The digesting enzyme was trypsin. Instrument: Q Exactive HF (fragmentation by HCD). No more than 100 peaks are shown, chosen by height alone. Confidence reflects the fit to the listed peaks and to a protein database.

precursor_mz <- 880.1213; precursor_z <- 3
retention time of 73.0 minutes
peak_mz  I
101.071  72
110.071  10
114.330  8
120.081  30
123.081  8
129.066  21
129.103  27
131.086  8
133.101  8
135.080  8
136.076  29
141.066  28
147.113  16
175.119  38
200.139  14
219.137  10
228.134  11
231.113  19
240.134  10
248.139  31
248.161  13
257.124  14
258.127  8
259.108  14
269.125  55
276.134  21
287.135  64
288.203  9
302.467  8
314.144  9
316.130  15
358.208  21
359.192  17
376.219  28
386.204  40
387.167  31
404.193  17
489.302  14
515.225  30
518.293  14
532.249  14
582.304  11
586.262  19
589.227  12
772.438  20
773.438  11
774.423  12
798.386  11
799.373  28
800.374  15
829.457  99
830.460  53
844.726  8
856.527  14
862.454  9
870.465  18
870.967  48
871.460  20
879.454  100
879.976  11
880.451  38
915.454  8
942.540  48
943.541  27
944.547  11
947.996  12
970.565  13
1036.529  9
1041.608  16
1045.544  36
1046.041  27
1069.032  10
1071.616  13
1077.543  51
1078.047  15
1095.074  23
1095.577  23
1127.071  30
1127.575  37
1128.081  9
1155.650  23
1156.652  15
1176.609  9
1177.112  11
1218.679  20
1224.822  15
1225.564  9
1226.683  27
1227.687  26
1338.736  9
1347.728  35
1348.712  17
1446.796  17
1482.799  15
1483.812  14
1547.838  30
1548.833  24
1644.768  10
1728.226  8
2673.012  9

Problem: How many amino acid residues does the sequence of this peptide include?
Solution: Length: 24 residues.

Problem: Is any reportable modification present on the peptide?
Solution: Yes, record oxidation on M9.

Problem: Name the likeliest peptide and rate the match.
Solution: GTQVVGSDM(ox)TVTVEFTNPLKETLR
Confidence in the match: 99%

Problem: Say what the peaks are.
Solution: 101.071 (Imm-Q), 287.135 (b(3)), 269.125 (b(3)-H2O), 1077.543 (y(19)(2+)), 386.204 (b(4)), 175.119 (y(1)), 1127.575 (y(20)(2+) isotope), 1045.544 (y(19)-CH4SO(2+)), 1347.728 (y(11)), 1127.071 (y(20)(2+)), 1547.838 (y(13)), 120.081 (Imm-F), 141.066 (b(2)-H2O), 1046.041 (y(19)-CH4SO(2+) isotope), 1548.833 (y(13) isotope), 1095.074 (y(20)-CH4SO(2+)), 1095.577 (y(20)-CH4SO(2+) isotope), 358.208 (a(4)), 1218.679 (y(10)), 359.192 (int KET), 1446.796 (y(12)), 1078.047 (y(19)(2+) isotope), 518.293 (y(4)), 856.527 (y(7)), 970.565 (y(8)), 1071.616 (y(9)), 947.996 (y(16)(2+)), 774.423 (y(13)(2+)), 1177.112 (y(21)(2+) isotope), 1069.032 (y(19)-NH3(2+)), 1128.081 (y(20)(2+) 2nd isotope), 1176.609 (y(21)(2+)), 288.203 (y(2))

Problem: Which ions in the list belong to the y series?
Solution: y1, y2, y4, y7, y8, y9, y10, y11, y12, y13, y16, y19, y20 and y21.

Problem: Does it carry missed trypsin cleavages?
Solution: 1, namely after K20.

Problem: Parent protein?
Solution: Coagulation factor XIII A chain (F13A1, P00488), residues 639 to 662.

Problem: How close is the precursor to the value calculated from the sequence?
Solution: theoretical_mz=880.1179; error=+3.8 ppm.